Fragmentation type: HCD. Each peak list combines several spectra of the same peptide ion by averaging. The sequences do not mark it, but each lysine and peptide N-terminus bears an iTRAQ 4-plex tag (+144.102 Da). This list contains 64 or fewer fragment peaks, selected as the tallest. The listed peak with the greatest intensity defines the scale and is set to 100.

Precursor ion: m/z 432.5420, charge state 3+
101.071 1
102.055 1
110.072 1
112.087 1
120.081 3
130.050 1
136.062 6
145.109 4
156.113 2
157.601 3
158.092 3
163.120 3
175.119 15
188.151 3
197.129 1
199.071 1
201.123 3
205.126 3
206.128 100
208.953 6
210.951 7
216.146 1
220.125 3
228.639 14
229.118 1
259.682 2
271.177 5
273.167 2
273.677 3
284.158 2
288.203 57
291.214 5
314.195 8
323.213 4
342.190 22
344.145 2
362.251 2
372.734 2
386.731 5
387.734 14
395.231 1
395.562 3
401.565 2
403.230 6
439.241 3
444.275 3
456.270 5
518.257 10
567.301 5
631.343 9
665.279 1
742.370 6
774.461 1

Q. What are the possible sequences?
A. AGS(+79.97)PQLDDIR - 99%

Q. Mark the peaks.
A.
Q immonium	101.071
R-NH3 immonium	112.087
cleaved tag	145.109
y1-NH3	158.092
y1	175.119
a1	188.151
b1	216.146
y2-NH3	271.177
b2	273.167
y2	288.203
b3-H3PO4	342.190
int(LDD)	344.145
y3	403.230
b4-H3PO4	439.241
y4	518.257
b5-H3PO4	567.301
y5	631.343
b5	665.279
y6-NH3	742.370

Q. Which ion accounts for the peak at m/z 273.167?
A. The signal at m/z 273.167 is annotated b2: the first 2 residues (AG), charge 1+.

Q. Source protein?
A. Translation initiation factor eIF2B subunit epsilon (Eif2b5, Q8CHW4), residues 538 to 547.